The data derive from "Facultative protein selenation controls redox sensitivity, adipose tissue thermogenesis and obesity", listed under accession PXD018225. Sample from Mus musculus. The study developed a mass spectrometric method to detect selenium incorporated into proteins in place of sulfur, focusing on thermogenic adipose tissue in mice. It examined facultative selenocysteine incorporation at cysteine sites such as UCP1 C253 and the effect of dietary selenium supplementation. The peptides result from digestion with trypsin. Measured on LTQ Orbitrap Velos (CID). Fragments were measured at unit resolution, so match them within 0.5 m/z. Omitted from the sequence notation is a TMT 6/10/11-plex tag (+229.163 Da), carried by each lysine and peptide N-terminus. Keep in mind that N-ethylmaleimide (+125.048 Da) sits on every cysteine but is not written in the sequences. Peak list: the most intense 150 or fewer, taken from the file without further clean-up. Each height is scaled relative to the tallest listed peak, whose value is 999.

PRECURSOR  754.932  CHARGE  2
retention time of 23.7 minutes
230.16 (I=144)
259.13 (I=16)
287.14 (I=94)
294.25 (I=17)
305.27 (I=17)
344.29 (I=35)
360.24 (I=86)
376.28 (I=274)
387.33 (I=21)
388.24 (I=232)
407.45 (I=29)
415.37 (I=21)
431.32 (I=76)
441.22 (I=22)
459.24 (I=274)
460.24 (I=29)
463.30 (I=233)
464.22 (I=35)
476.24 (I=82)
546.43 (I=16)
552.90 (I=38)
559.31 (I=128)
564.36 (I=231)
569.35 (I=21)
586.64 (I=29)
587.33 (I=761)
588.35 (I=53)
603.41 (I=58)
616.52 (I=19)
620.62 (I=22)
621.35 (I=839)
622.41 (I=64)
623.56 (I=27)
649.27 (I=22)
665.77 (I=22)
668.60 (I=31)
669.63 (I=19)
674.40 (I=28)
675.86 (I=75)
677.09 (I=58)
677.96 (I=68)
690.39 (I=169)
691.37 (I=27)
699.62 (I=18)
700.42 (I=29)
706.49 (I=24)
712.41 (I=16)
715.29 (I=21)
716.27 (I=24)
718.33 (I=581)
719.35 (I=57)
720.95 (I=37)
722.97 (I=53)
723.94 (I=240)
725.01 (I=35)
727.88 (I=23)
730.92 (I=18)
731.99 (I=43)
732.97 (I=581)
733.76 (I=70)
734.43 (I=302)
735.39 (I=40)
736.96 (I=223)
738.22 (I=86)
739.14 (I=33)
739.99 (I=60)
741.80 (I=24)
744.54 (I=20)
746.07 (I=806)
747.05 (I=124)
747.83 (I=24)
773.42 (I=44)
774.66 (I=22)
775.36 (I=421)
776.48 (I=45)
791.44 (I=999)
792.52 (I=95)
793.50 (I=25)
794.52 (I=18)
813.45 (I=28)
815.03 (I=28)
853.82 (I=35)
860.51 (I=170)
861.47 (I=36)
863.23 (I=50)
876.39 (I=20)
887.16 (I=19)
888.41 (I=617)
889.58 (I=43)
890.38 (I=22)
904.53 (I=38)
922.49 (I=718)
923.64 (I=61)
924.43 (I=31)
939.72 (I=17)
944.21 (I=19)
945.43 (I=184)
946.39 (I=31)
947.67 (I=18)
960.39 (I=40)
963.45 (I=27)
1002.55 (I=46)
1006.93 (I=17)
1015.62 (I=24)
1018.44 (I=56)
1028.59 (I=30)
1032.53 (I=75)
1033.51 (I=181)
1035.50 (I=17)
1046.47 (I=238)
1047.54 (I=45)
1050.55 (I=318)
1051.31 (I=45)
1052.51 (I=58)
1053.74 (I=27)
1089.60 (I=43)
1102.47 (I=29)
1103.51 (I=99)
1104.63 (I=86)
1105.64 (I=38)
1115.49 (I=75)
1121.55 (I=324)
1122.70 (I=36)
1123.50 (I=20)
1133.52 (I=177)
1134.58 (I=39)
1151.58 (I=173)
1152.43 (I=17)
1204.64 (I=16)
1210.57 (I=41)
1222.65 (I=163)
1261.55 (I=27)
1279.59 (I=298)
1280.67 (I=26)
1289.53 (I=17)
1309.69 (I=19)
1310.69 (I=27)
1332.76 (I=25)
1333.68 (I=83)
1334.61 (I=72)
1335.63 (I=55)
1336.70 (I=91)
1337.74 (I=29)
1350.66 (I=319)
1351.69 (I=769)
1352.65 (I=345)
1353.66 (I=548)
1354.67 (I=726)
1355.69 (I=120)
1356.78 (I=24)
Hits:
1. GTAQMGLGTSK, near certain, 99%
Molecular formula: C58[13C]8H115N15[15N]2O20S | Backbone bonds with an ion: 10 of 10 | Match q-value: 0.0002 | From protein: Perilipin-4 (Plin4, O88492) | Protein's organism: Mus musculus | Measured neutral mass: 1507.849 Da | Residues the ladder does not order: none
Peak labels: y1 376.28; y2 463.30; y3 564.36; y4 621.35; y5 734.43; y6 791.44; y7 922.49; y8 1050.55; y9 1121.55; y10 1222.65; b1 287.14; b2 388.24; b3 459.24; b4 587.33; b5 718.33; b6 775.36; b7 888.41; b8 945.43; b9 1046.47; b10 1133.52; y6-18 773.42; y7-18 904.53; y8-18 1032.53; y8-17 1033.51; y9-18 1103.51; y10-18 1204.64; b3-18 441.22; b4-18 569.35; b5-18 700.42; b9-18 1028.59; b10-18 1115.49; a1 259.13; a2 360.24; a3 431.32; a4 559.31; a5 690.39; a7 860.51; parent-18^2+ 746.07; b3 M+1 460.24; y2 M+1 464.22; b4 M+1 588.35; y4 M+1 622.41; b5 M+1 719.35; y5 M+1 735.39; b6 M+1 776.48; y6 M+1 792.52; b7 M+1 889.58; y7 M+1 923.64; b8 M+1 946.39; b9 M+1 1047.54; y9-18 M+1 1104.63; y9 M+1 1122.70; b10 M+1 1134.58